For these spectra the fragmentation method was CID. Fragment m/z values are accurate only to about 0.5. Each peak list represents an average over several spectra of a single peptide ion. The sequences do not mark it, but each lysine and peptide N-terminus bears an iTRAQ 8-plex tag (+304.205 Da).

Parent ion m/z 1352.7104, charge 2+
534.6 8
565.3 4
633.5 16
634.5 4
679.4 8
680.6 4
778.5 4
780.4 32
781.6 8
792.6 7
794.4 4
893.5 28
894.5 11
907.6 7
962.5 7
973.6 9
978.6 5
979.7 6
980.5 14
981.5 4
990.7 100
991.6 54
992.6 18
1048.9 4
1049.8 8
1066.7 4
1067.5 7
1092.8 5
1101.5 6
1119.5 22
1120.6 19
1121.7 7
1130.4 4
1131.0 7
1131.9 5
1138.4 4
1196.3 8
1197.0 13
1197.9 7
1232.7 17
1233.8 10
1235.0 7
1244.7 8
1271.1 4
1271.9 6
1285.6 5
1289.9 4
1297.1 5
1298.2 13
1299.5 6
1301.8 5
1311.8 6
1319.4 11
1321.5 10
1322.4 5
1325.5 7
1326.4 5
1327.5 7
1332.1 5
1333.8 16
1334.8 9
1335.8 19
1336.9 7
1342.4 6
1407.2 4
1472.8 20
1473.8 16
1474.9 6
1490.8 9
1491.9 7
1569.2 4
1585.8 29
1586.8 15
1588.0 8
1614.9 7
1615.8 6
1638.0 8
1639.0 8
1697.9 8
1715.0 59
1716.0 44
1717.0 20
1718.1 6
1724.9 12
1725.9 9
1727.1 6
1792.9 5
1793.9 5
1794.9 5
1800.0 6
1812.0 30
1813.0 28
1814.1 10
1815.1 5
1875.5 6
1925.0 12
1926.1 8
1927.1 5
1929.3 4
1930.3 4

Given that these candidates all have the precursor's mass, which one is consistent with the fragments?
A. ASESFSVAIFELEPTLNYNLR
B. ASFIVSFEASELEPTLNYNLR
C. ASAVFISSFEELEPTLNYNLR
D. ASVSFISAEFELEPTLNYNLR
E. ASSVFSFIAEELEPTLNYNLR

C, namely ASAVFISSFEELEPTLNYNLR. Matched b and y fragment ions: 13 for A, 13 for B, 22 for C, 15 for D and 14 for E.

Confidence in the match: 0.99
Peak labels: 565.3 -> y4, 679.4 -> y5 +N, 792.6 -> y6 +L, 990.7 -> y8 +PT, 1119.5 -> y9 +E, 1232.7 -> y10 +L, 1490.8 -> y12 +EE, 1638.0 -> y13 +F, 1724.9 -> y14 +S, 1925.0 -> y16 +IS, 633.5 -> b4, 780.4 -> b5 +F, 980.5 -> b7 +IS, 1067.5 -> b8 +S, 1472.8 -> b11 +FEE, 1585.8 -> b12 +L, 1715.0 -> b13 +E, 973.6 -> y8-NH3, 1101.5 -> y9-H2O, 962.5 -> b7-H2O, 1049.8 -> b8-H2O, 893.5 -> y7 or b6, 1812.0 -> y15 or b14, 634.5 -> b4 isotope, 680.6 -> y5 isotope, 981.5 -> b7 isotope, 991.6 -> y8 isotope, 1120.6 -> y9 isotope, 1233.8 -> y10 isotope, 1473.8 -> b11 isotope, 1491.9 -> y12 isotope, 1586.8 -> b12 isotope, 1639.0 -> y13 isotope, 1716.0 -> b13 isotope, 1725.9 -> y14 isotope, 1926.1 -> y16 isotope